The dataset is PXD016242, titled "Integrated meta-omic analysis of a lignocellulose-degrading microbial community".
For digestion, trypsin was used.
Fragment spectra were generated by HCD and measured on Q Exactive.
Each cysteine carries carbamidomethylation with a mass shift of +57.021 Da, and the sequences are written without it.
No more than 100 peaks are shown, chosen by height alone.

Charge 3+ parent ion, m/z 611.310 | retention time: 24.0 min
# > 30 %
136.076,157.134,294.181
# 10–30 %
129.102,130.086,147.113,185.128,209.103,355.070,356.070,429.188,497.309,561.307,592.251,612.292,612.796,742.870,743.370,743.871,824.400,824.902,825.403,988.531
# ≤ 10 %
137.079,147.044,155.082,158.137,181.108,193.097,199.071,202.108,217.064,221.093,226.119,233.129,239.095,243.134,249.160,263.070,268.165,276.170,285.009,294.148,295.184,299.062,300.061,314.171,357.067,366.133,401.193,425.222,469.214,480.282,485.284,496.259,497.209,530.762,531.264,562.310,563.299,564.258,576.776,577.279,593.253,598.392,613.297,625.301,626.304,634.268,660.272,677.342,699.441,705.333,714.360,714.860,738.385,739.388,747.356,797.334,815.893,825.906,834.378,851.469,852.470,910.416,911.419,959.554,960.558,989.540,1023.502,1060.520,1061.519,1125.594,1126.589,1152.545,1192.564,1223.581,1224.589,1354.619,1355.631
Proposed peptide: ALYGSNTHHIIEAMFK
Reliability: very high
Theoretical neutral mass: 1830.9087 Da | Intensity explained: 57% | Source protein: Imidazoleglycerol-phosphate dehydratase (hisB, A3DJF3) | Organism: Acetivibrio thermocellus | Observed mass: 1830.908 Da | Stretches of unproven order: A1-L2, S5-T7
Peak labels:
immonium Y	136.076
a2	157.134
y2	294.181
y14 2+ isotope	824.902
y13 2+ isotope	743.370
y1	147.113
y13 2+	742.870
b2	185.128
y1-H2O	129.102
y14 2+	824.400
y14 2+ 2nd isotope	825.403
y8	988.531
y1-NH3	130.086
y13 2+ 2nd isotope	743.871
y4	496.259
y6	738.385
immonium Y isotope	137.079
y7	851.469
y8 isotope	989.540
y5	625.301
a2 isotope	158.137
y3	425.222
internal YG-CO	193.097
y14-NH3 2+	815.893
y14 2+ 3rd isotope	825.906
internal YG	221.093
y12 2+ isotope	714.860
y7 isotope	852.470
y6 isotope	739.388
y2 isotope	295.184
y9	1125.594
y9 isotope	1126.589
y2-H2O	276.170
y9 2+	563.299
internal IE	243.134
y5 isotope	626.304
internal IEA	314.171
y12 2+	714.360